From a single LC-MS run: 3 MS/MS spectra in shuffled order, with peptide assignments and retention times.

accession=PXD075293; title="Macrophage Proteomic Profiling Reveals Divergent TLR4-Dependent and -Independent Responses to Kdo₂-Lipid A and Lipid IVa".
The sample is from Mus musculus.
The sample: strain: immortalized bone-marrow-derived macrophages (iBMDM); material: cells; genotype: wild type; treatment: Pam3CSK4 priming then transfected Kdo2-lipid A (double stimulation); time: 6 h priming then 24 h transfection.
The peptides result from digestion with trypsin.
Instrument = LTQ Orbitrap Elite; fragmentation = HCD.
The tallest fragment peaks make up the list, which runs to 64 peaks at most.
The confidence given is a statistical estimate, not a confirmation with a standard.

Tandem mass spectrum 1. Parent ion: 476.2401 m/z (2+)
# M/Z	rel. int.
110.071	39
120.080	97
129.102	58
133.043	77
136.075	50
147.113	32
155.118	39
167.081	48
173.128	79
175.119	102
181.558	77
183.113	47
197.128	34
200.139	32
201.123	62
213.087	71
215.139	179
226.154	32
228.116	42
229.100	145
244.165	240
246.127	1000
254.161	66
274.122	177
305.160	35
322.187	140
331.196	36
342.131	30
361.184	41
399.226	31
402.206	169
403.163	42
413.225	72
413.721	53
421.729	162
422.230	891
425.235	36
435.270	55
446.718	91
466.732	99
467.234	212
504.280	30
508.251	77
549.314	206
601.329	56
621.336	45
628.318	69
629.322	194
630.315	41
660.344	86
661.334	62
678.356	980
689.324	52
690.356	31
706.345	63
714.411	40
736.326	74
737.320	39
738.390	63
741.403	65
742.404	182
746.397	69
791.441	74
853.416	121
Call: C(cam)IENIFR
Conf.: confident
Marked peaks: 246.127: a2, 678.356: y5, 467.234: p-H2O^2+, 549.314: y4, 274.122: b2, 322.187: y2, 175.119: y1, 120.080: immonium F, 660.344: y5-H2O, 133.043: a1, 791.441: y6, 661.334: y5-NH3, 435.270: y3, 403.163: b3, 305.160: y2-NH3
Recorded at 74.2 min

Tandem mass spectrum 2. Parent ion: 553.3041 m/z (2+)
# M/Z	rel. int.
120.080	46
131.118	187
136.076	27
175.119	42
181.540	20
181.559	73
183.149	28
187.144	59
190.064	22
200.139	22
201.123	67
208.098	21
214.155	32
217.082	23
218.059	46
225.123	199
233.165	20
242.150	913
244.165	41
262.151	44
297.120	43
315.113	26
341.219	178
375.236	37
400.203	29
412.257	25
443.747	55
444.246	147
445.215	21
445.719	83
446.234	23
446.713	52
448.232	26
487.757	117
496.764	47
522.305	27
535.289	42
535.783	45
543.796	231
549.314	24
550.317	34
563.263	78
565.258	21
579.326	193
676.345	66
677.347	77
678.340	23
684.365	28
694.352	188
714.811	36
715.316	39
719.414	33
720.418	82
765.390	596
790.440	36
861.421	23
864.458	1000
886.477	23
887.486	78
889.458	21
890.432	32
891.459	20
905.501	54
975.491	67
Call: LQVADGFISR
Conf.: confident
Marked peaks: 864.458: y8, 242.150: b2, 765.390: y7, 225.123: b2-NH3, 579.326: y5, 694.352: y6, 341.219: b3, 487.757: y9-H2O^2+, 201.123: int(IS), 975.491: y9-NH3, 676.345: y6-H2O, 496.764: y9^2+, 120.080: immonium F, 262.151: y2, 175.119: y1, 375.236: y3, 214.155: a2, 522.305: y4, 412.257: b4
Recorded at 76.8 min

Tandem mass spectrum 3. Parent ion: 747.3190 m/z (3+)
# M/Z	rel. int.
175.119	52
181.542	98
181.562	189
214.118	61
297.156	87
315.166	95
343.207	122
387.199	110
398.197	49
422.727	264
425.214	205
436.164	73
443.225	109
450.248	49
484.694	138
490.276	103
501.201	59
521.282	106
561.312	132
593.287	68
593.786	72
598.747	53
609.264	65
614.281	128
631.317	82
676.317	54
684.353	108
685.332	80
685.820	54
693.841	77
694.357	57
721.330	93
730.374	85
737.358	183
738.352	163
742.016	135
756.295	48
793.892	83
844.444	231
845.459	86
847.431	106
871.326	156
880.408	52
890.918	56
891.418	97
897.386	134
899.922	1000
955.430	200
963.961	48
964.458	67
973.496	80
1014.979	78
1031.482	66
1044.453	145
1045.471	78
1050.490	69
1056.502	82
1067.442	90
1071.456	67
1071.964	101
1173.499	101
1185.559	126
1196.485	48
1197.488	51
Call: SHTDPAM(ox)DPVEFC(cam)SEAFQR
Conf.: fairly confident
Marked peaks: 737.358: y6, 871.326: b8, 1044.453: y8, 484.694: b9^2+, 897.386: y7, 521.282: y4, 1173.499: y9, 1067.442: b10, 436.164: b8^2+, 609.264: b6, 676.317: y11-H2O^2+, 598.747: b11^2+, 175.119: y1, 1197.488: b11 isotope, 450.248: y3, 1196.485: b11, 756.295: b7
Recorded at 76.1 min